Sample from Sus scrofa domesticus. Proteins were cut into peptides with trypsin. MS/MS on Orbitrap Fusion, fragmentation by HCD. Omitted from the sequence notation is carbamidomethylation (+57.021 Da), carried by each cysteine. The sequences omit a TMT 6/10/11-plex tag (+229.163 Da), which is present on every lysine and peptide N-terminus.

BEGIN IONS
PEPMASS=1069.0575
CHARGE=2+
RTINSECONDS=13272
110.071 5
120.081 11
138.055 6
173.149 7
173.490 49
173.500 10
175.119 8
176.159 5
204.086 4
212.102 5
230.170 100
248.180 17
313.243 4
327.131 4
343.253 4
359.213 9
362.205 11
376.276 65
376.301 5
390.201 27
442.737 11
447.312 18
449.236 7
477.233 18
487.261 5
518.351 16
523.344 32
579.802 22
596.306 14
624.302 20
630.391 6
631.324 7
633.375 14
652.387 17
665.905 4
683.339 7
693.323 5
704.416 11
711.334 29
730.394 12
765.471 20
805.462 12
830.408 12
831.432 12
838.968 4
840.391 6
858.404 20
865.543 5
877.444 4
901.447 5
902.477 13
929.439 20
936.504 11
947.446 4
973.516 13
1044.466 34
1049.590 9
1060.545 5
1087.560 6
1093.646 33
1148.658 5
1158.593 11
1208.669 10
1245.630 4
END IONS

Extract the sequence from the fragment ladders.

The precursor is at m/z 1069.0575, its charge is 2+, and its neutral mass is 2136.100 Da.

The y series is read from the C-terminus and starts from water plus a proton (19.018):
y1 376.276: +357.258 = K(+229.16)
y2 523.344: +147.068 = F
y3 652.387: +129.043 = E
y4 765.471: +113.084 = L/I
y(n) 1093.646: +328.175 = a gap, not read here
y(n) 1208.669: +115.023 = possibly D
Gap between the last y ion and the whole peptide (MH+): 928.44 = a gap, not read here

b ladder from the N-terminus, baseline proton = 1.007:
b1 390.201: +389.194 = C(+57.02) with the terminal +229.16
b2 477.233: +87.032 = S
b3 624.302: +147.069 = F
b4 711.334: +87.032 = S
b5 858.404: +147.070 = F
b6 929.439: +71.035 = A
b7 1044.466: +115.027 = possibly D

So far the sequence reads CSFSFA<115.027><328.175>LEFK, with masses in place of the unread parts. Read L as L or I.

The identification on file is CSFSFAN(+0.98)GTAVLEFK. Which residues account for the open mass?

The gap of 115.027 is N(+0.98), calculated 115.027.
The gap of 328.175 is GTAV, calculated 328.175.
Total: 2136.097 Da calculated, 2136.100 Da from the precursor.

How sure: 99%
Fragment ions:
m/z 120.081: imm(F)
m/z 230.170: intact tag
m/z 362.205: a1
m/z 376.276: y1
m/z 390.201: b1
m/z 449.236: a2
m/z 477.233: b2
m/z 523.344: y2
m/z 596.306: a3
m/z 624.302: b3
m/z 652.387: y3
m/z 683.339: a4
m/z 693.323: b4-18
m/z 711.334: b4
m/z 765.471: y4
m/z 830.408: a5
m/z 840.391: b5-18
m/z 858.404: b5
m/z 901.447: a6
m/z 929.439: b6
m/z 1044.466: b7
m/z 1060.545: precursor-17(2+)
m/z 1093.646: y8
m/z 1208.669: y9